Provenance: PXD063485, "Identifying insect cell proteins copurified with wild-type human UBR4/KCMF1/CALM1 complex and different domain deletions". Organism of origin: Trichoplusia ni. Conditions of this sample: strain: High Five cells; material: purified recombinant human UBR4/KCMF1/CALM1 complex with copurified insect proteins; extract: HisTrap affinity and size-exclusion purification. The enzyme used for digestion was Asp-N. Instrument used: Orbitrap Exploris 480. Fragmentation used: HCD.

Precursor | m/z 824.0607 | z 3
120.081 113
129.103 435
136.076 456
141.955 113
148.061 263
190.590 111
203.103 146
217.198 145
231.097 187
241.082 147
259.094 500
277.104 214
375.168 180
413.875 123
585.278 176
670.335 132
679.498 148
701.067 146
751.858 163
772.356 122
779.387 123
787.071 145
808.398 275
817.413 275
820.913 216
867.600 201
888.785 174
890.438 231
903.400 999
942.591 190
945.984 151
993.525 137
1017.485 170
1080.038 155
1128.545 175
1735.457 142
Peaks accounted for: 136.08 [imm Y] | 148.06 [y1] | 203.10 [int TT] | 231.10 [int TE] | 259.09 [y2-H2O] | 277.10 [y2] | 375.17 [int PNY] | 751.86 [b13++] | 772.36 [b7] | 808.40 [b14++] | 903.40 [b8] | 1128.55 [b10]
Proposed sequence: DNIRSEGMPKPNYIYVNTTEE (confidence 0.90)
PTMs: none
Mass error: +4.9 ppm
Matched intensity: 47%
Backbone bonds with an ion: 7 of 20
Neutral mass: 2469.160 Da
Residues whose order the peaks leave open: D1-G7, P9-K10, P11-Y13, Y15-T19